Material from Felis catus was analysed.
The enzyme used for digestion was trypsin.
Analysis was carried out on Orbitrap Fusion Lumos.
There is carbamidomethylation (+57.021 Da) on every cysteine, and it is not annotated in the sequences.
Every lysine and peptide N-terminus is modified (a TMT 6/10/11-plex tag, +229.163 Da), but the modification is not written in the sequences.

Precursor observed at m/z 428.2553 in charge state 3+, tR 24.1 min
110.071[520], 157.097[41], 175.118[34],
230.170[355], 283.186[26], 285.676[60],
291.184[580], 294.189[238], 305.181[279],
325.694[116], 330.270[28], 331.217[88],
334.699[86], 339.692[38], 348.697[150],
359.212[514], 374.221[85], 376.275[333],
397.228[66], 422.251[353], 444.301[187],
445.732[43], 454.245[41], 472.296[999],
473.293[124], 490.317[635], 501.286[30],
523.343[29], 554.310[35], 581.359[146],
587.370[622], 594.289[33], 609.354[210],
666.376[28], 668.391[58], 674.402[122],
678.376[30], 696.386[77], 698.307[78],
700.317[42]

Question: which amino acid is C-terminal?
Lysine [K].

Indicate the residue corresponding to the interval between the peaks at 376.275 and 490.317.
The spacing of 114.042 matches asparagine (N), whose residue mass is 114.043.

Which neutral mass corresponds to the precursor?
A neutral mass of 1281.744 Da follows from (m/z − 1.00728) × 3.

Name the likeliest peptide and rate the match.
ELHSPNK [very high, 99%]

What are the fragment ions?
472.296 -> b(2) | 490.317 -> y(2) | 587.370 -> y(3) | 110.071 -> immonium H | 359.212 -> b(1) | 230.170 -> intact tag | 422.251 -> parent-H2O^3 | 376.275 -> y(1) | 305.181 -> b(3)^2 | 294.189 -> y(3)^2 | 609.354 -> b(3) | 444.301 -> a(2) | 348.697 -> b(4)^2 | 581.359 -> a(3) | 473.293 -> y(2)-NH3 | 674.402 -> y(4) | 331.217 -> a(1) | 696.386 -> b(4) | 397.228 -> b(5)^2 | 285.676 -> y(3)-NH3^2 | 668.391 -> a(4) | 445.732 -> b(6)-NH3^2 | 454.245 -> b(6)^2 | 339.692 -> b(4)-H2O^2 | 678.376 -> b(4)-H2O

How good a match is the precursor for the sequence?
Calculated m/z 428.2555 implies an error of -0.5 ppm.

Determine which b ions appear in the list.
b1, b2, b3, b4, b5 and b6.

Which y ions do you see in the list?
y1, y2, y3 and y4.

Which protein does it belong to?
Cytosolic non-specific dipeptidase (CNDP2, A0ABI7X4T6), residues 367 to 373.